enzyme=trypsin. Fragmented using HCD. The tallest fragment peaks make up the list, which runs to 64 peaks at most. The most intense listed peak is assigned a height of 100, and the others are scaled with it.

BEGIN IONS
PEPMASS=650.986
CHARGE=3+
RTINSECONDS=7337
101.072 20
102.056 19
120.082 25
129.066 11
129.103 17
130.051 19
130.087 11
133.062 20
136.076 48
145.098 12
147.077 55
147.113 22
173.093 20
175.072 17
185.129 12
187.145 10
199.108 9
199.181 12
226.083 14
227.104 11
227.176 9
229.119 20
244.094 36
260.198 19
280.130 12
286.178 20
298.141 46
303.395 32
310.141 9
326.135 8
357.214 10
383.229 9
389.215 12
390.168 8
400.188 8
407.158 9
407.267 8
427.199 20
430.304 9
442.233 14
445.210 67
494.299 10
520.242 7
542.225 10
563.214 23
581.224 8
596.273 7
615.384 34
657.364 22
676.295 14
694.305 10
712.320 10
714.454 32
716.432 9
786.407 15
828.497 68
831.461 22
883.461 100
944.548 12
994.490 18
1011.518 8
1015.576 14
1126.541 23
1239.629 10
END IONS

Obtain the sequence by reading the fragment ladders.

The precursor's neutral mass is 1949.936 Da, given m/z 650.986 and charge 3+.

Here is the y series, read from the C-terminus and starting from water plus a proton (19.018):
y1 147.113: +128.095 = K
y2 260.198: +113.085 = L/I
y3 407.267: +147.069 = F
y4 494.299: +87.032 = S
y5 657.364: +163.065 = Y
y6 786.407: +129.043 = E
y7 883.461: +97.054 = P
y8 1011.518: +128.057 = Q
y9 1126.541: +115.023 = D
y10 1239.629: +113.088 = L/I
MH+ exceeds the last y ion by 711.31, corresponding to an unassigned stretch

b series | from N-terminus | start H+ (1.007):
b2 175.072: +174.065 = tentatively S + S
b ion 712.320: +537.248 = an unassigned stretch

Sequence with mass gaps: {174.065}{537.248}LDQPEYSFLK. Any L could be I.

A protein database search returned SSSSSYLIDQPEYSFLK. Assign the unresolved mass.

Gap 174.065 -> SS (174.064)
Gap 537.248 -> SSSYL (537.243)
Peptide mass: 1949.926 Da (calculated).

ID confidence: 99%
Peak identities: 101.072: imm Q; 102.056: imm E; 120.082: imm F; 129.103: y_1-H2O; 130.087: y_1-NH3; 136.076: imm Y; 147.077: a_2; 147.113: y_1; 175.072: b_2; 244.094: b_3-H2O; 260.198: y_2; 390.168: internal-PEY; 407.267: y_3; 442.233: y_7++; 494.299: y_4; 581.224: b_6-H2O; 657.364: y_5; 694.305: b_7-H2O; 712.320: b_7; 786.407: y_6; 883.461: y_7; 994.490: y_8-NH3; 1011.518: y_8; 1126.541: y_9; 1239.629: y_10